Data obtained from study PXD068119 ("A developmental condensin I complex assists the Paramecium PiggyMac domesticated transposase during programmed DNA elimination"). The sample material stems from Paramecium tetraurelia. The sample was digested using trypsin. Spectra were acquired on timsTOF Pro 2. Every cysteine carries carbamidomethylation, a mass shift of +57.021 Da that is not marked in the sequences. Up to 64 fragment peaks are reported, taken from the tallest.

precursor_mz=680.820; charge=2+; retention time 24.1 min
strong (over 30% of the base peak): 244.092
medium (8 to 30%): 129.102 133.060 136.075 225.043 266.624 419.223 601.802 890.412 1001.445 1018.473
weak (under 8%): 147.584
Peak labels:
y4+ 419.22
y8+ 890.41
y9+ 1018.47
b2+ 244.09
y1-H2O+ 129.10
y9-NH3+ 1001.45
Sequences that fit:
#1 DQVQDLQDANSK (0.90)
Mods: none
Molecular formula: C54H89N17O24
Matched intensity: 76%
Bond coverage: 4 of 11